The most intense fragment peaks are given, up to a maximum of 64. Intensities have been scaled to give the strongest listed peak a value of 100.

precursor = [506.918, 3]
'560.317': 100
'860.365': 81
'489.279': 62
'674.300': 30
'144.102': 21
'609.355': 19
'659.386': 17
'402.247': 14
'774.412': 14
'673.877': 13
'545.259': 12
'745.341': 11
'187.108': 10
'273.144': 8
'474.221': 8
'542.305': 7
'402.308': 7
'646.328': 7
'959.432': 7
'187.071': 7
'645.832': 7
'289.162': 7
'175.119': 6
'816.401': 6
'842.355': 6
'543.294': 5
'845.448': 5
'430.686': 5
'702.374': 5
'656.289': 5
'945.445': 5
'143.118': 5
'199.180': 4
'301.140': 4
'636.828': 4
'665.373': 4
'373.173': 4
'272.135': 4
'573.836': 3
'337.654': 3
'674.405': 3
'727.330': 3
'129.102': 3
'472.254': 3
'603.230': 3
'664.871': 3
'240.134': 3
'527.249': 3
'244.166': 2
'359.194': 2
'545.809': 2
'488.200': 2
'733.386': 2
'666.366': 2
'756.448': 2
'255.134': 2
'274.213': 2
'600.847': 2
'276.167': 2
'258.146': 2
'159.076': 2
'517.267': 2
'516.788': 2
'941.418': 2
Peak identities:
159.076,int(AS)
175.119,y1
187.071,int(DA)
240.134,b2-H2O
258.146,b2
272.135,y2-NH3
289.162,y2
337.654,b6^2
359.194,b3
373.173,b7^2
402.247,y3
430.686,b8^2
472.254,y4-NH3
474.221,b4
489.279,y4
527.249,b5-H2O
542.305,y5-H2O
543.294,y5-NH3
545.259,b5
560.317,y5
656.289,b6-H2O
659.386,y6
674.300,b6
727.330,b7-H2O
745.341,b7
774.412,y7
842.355,b8-H2O
845.448,y8
860.365,b8
941.418,b9-H2O
959.432,b9
Leading candidate: K[Carboxymethyl]ATDAEADVASLNR [75%]
Precursor neutral mass: 1517.732 Da

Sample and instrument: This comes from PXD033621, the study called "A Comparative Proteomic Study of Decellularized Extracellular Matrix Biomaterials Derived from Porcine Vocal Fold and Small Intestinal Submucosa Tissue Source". The analysed material came from Sus scrofa. Experimental condition: material: vocal fold; treatment: native (not decellularized). Digestion of the proteins employed trypsin. Run on Orbitrap Fusion.